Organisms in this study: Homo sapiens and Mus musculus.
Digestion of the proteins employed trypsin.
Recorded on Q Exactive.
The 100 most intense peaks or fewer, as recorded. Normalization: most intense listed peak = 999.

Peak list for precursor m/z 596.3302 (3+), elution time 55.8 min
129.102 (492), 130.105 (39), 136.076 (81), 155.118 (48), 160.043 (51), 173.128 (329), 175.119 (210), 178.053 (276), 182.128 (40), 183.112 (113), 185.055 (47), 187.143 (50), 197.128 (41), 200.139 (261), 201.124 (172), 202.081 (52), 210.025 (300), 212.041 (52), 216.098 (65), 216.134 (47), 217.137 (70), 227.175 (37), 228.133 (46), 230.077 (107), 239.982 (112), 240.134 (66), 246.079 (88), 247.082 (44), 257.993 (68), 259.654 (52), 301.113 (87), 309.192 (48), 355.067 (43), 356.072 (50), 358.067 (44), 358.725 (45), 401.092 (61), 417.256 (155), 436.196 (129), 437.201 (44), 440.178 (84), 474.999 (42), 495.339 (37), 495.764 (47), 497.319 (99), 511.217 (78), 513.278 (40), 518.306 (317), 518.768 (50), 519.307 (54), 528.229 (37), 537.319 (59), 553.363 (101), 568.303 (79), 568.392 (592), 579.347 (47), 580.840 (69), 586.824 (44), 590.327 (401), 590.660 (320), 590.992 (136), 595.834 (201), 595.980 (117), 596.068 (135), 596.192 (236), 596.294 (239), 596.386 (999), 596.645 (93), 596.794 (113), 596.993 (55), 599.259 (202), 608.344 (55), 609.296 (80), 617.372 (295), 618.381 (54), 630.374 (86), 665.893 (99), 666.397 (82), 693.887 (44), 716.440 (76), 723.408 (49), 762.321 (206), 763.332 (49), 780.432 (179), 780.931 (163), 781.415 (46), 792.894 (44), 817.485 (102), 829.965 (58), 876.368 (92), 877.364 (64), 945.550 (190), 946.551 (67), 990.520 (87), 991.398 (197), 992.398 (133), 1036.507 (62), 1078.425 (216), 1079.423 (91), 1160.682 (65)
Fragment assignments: 175.119: y1, 200.139: a2, 216.098: internal-TGG, 228.133: b2, 259.654: y5++, 301.113: internal-NDA, 309.192: y6++, 358.725: y7++, 417.256: y4, 440.178: b4-NH3, 511.217: b5-NH3, 518.306: y5, 519.307: y5 isotope, 537.319: y11++, 580.840: y12++, 590.327: p-H2O+++, 590.660: p-H2O+++ isotope, 590.992: p-H2O+++ 2nd isotope, 609.296: b6-H2O, 617.372: y6, 618.381: y6 isotope, 630.374: y13++, 665.893: y14++, 666.397: y14++ isotope, 716.440: y7, 723.408: y15++, 780.432: y16++, 780.931: y16++ isotope, 817.485: y8, 829.965: y17++, 945.550: y10, 946.551: y10 isotope, 1160.682: y12
Suggested sequence: QVNDAVSKGATVVTGGKR, 0.99
Modifications: none
Chemical formula: C74H131N25O26
Precursor error: -0.5 ppm
Backbone bonds with an ion: 14 of 17
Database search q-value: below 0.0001
Neutral mass: 1785.969 Da
Order not fixed by the main ion series: G9-A10, G15-K17